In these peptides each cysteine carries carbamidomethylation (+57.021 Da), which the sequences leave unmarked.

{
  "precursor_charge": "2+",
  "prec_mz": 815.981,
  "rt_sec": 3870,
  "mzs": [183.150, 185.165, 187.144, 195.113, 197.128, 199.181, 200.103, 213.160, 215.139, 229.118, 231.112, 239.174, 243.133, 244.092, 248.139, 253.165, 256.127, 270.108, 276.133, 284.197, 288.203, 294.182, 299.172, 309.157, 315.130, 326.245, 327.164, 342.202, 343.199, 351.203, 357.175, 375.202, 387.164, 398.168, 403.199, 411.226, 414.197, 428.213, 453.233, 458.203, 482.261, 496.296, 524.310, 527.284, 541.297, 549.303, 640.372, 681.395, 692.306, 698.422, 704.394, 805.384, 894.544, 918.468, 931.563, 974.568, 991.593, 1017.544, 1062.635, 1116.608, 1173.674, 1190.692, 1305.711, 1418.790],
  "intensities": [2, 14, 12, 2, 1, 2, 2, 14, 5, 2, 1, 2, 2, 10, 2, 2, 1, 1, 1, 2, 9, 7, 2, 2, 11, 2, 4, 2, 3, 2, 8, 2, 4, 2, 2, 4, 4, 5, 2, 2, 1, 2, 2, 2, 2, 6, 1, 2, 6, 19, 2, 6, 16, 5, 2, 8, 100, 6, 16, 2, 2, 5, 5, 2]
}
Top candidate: VLLDQAPPVPIAEIR
Confidence: 0.99
PTMs: none
Formula: C75H127N19O21
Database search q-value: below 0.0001
Source protein: ABC transporter (LMXM_32_1300, E9B3W5)
Residues whose order the peaks leave open: V1-L2, P8-V9, P10-E13, I14-R15
Interpreted peaks: y2 = 288.203, y6 = 698.422, y8 = 894.544, y9 = 991.593, y9++ = 496.296, y10 = 1062.635, y11 = 1190.692, y12 = 1305.711, y13 = 1418.790, b2 = 213.160, b3 = 326.245, b6 = 640.372, y6-NH3 = 681.395, y9-NH3 = 974.568, y11-NH3 = 1173.674, a2 = 185.165, internal PP = 195.113, internal PV = 197.128, internal QA = 200.103, internal EI-CO = 215.139, internal LD = 229.118, internal EI = 243.133, internal DQ = 244.092, internal PPV = 294.182, internal DQA = 315.130, internal LLD = 342.202, internal LDQ = 357.175, internal PIAE = 411.226, internal LDQA = 428.213, internal PIAEI = 524.310

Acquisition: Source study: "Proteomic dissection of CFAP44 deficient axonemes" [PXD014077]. The analysed material came from Leishmania mexicana MHOM/GT/2001/U1103. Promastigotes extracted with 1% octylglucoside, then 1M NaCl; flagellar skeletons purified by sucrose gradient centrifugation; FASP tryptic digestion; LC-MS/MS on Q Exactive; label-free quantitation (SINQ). Proteins were digested with trypsin. Instrument: Q Exactive; fragmentation: HCD.